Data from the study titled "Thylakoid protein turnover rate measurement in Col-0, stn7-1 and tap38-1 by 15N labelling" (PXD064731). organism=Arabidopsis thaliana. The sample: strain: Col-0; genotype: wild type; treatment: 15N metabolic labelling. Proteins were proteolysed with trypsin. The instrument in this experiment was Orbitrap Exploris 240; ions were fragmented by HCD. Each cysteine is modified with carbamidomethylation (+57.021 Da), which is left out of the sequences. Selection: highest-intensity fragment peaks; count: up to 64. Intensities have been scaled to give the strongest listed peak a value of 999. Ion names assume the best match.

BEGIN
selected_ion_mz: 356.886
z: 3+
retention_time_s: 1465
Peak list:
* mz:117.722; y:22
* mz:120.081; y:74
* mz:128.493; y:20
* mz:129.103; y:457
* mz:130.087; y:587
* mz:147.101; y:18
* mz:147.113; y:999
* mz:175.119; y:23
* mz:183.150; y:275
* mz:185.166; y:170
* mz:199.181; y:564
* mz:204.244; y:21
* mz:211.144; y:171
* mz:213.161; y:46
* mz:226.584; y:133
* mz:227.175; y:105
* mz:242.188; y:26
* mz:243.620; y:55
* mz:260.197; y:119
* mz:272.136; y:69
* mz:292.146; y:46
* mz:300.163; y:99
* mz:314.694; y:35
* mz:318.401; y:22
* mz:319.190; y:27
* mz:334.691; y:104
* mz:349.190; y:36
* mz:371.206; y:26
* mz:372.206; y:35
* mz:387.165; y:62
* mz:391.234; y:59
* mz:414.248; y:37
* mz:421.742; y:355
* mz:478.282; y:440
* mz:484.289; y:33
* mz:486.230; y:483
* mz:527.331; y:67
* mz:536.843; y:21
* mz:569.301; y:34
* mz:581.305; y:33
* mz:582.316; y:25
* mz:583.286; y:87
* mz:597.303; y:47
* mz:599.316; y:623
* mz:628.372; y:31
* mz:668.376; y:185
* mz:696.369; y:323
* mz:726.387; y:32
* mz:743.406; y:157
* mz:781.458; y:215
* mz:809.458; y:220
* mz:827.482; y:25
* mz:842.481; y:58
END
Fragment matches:
147.113 → y1
260.197 → y2
628.372 → y5
314.694 → y5 2+
743.406 → y6
372.206 → y6 2+
842.481 → y7
421.742 → y7 2+
478.282 → y8 2+
319.190 → y8 3+
227.175 → b2
809.458 → b7
129.103 → y1-H2O
130.087 → y1-NH3
242.188 → y2-H2O
726.387 → y6-NH3
199.181 → a2
781.458 → a7
183.150 → int. PI-CO
185.166 → int. LV-CO
211.144 → int. PI
213.161 → int. LV
272.136 → int. DR
371.206 → int. VDR
387.165 → int. DRD
484.289 → int. LVDR
486.230 → int. VDRD
Candidate: ILVDRDPIK, 0.99
Explained intensity: 72%; Source protein: Photosystem I P700 chlorophyll a apoprotein A1 (psaA, P56766); Residues: 12-20; Organism: Arabidopsis thaliana; Stretches of unproven order: R5-P7